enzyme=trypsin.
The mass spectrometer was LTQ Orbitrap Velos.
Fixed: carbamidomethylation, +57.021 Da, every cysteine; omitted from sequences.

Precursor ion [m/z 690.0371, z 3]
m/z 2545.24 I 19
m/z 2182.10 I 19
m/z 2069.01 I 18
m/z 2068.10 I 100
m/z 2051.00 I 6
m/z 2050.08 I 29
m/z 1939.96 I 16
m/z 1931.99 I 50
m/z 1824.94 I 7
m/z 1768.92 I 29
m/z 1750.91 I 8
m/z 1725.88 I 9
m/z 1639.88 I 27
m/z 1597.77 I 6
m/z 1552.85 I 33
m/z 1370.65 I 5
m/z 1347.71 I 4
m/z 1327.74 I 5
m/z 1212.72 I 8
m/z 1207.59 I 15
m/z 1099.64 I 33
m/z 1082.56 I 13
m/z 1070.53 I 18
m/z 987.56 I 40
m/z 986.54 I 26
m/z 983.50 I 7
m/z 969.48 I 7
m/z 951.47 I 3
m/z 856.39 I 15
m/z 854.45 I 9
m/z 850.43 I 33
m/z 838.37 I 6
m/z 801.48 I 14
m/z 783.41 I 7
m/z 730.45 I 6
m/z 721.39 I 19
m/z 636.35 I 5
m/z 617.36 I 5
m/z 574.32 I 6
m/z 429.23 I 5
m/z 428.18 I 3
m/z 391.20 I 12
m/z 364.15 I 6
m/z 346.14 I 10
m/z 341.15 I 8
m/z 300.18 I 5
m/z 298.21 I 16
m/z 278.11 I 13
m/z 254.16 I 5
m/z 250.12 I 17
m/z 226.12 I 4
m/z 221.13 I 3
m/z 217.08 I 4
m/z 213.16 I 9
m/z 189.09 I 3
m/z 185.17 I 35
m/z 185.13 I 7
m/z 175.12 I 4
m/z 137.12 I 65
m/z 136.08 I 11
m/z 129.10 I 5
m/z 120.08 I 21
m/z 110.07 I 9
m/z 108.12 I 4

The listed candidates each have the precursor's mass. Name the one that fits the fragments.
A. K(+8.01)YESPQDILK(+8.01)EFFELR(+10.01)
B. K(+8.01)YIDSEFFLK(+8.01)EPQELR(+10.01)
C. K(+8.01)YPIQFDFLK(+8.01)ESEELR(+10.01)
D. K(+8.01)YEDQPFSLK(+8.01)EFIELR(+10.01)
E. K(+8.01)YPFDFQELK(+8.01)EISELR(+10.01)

Candidate A: K(+8.01)YESPQDILK(+8.01)EFFELR(+10.01).

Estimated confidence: almost certain, 99%
Ion assignments: {"imm. F": 120.08, "imm. Y": 136.08, "y1": 185.13, "int. ES-CO": 189.09, "int. ES": 217.08, "int. PQ": 226.12, "b4-NH3^2": 250.12, "y2": 298.21, "b2": 300.18, "int. PQD": 341.15, "int. SPQD": 428.18, "b3": 429.23, "y4": 574.32, "y5": 721.39, "y6": 850.43, "b7": 856.39, "b8-H2O": 951.47, "b8": 969.48, "y7": 986.54, "b9": 1082.56, "y8": 1099.64, "y9": 1212.72, "y10": 1327.74, "b11": 1347.71, "y12": 1552.85, "y13": 1639.88, "y14-H2O": 1750.91, "y14": 1768.92, "y15": 1931.99, "p": 2068.10}